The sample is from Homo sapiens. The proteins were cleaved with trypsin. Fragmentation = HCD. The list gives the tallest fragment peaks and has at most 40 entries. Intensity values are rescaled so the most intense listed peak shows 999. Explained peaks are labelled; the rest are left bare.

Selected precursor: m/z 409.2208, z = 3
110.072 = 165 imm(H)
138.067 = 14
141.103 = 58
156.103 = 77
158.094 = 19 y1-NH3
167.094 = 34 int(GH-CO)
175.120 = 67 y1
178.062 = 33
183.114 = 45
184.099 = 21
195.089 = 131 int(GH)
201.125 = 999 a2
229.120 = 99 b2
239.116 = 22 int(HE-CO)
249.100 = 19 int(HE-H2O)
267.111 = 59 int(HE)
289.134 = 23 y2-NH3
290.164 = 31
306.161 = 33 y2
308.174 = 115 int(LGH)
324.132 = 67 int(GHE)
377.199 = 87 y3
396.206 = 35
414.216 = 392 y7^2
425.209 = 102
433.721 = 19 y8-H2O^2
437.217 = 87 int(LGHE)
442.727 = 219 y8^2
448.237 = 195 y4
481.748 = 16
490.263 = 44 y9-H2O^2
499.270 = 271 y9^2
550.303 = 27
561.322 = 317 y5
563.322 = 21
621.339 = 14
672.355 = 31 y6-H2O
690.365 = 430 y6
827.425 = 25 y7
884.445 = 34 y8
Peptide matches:
* DILGHELAAMR [very strong, 99%]
Modified residues: none
Chemical formula: C52H88N16O16S
Calculated monoisotopic mass: 1224.6285 Da
Precursor error: +9.8 ppm
Explained intensity: 89%
Cleavages seen: 9 of 10
Taxon: Homo sapiens
Observed mass: 1224.641 Da
Residues whose order the peaks leave open: D1-I2